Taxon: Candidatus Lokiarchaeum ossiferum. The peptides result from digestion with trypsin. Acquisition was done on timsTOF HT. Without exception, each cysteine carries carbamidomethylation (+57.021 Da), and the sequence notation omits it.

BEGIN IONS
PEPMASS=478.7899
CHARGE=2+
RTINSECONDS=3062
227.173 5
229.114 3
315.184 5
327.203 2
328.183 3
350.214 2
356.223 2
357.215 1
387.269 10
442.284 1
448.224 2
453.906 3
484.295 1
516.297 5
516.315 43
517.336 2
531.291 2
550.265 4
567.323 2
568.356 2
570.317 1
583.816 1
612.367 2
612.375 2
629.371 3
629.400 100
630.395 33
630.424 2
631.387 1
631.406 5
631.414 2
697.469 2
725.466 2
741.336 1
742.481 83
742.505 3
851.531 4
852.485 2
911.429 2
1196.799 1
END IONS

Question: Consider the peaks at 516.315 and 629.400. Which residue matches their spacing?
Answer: The interval measures 113.085 and matches leucine or isoleucine (L/I), residue mass 113.084.

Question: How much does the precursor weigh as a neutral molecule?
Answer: First m/z − 1.00728, then × 2: 955.565 Da.

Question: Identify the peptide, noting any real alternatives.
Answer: DVILEVLR (prob. 98%)

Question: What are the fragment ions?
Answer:
- y5, 629.400
- y6, 742.481
- y4, 516.315
- y3, 387.269
- int(IL), 227.173
- b3, 328.183
- y6-NH3, 725.466
- y5-NH3, 612.375
- b5, 570.317

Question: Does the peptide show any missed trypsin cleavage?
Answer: No missed cleavages.

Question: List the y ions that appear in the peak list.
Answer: y3, y4, y5 and y6.

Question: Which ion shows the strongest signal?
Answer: m/z 629.400 is labelled y5, which refers to the last 5 residues (LEVLR), charge 1+.

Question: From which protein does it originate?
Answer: 3-isopropylmalate dehydratase large subunit (NEF87_000074, A0ABY6HMI2), residues 204 to 211.